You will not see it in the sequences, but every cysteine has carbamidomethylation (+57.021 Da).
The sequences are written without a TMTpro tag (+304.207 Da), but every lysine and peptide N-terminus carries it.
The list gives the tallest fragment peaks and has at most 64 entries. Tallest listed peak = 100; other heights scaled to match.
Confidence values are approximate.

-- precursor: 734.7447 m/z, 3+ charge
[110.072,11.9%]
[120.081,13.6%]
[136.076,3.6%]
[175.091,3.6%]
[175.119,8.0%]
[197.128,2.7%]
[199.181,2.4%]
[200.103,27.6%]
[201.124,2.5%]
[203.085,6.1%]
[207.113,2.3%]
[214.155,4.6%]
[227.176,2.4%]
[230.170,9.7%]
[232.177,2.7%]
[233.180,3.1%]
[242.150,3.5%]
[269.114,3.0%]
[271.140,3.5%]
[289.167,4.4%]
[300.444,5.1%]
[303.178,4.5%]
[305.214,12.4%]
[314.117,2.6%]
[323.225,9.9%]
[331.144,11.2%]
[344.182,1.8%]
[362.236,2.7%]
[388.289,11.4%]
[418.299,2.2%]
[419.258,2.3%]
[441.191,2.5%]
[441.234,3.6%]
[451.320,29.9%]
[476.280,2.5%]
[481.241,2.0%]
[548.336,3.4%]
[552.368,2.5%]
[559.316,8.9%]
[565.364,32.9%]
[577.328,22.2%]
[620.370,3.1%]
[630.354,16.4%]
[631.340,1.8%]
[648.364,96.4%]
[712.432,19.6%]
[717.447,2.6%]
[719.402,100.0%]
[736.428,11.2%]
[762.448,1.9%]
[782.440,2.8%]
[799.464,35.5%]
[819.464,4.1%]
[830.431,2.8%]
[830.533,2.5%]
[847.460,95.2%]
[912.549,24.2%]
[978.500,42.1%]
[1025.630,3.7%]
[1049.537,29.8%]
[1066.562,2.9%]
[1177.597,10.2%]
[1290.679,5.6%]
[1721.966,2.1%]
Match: GNTAAQMAQILSFNK [0.99]
Modifications: only the fixed ones
Molecular formula: C84[13C]14H162N22[15N]4O28S
Mass error: -0.0 ppm
Explained intensity: 85%
Cleavages seen: 14 of 14
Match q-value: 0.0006
Protein match: Serpin B6 (SERPINB6, P35237)
Position in protein: 47-61
Precursor neutral mass: 2201.212 Da
Interpreted peaks: 120.081 Imm-F; 175.091 internal-MA-CO; 199.181 internal-IL-CO; 200.103 internal-AQ; 201.124 internal-LS; 203.085 internal-MA; 214.155 internal-QI-CO; 227.176 internal-IL; 242.150 internal-QI; 271.140 internal-AAQ; 305.214 intact tag; 331.144 internal-AQM; 362.236 b1+; 451.320 y1+; 476.280 b2+; 548.336 y2-NH3+; 559.316 b3-H2O+; 565.364 y2+; 577.328 b3+; 620.370 a4+; 630.354 b4-H2O+; 631.340 b4-NH3+; 648.364 b4+; 712.432 y3+; 719.402 b5+; 782.440 y4-NH3+; 799.464 y4+; 819.464 a6+; 830.431 b6-NH3+; 847.460 b6+; 912.549 y5+; 978.500 b7+; 1025.630 y6+; 1049.537 b8+; 1177.597 b9+; 1290.679 b10+

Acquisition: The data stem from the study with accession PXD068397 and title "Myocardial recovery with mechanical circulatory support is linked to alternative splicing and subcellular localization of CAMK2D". The origin of the sample is Homo sapiens. Heart tissue reduced/alkylated (TCEP, chloroacetamide), SP3 Lys-C/trypsin digestion, TiO2 then Fe-NTA phosphopeptide enrichment, TMTpro labelling, high-pH reversed-phase fractionation into 12 fractions, nanoLC C18 on Q Exactive HF-X, DDA top15 HCD. The peptides result from digestion with trypsin. The instrument used was Q Exactive HF-X. Fragment peaks have been charge-reduced to 1+ wherever their charge could be determined.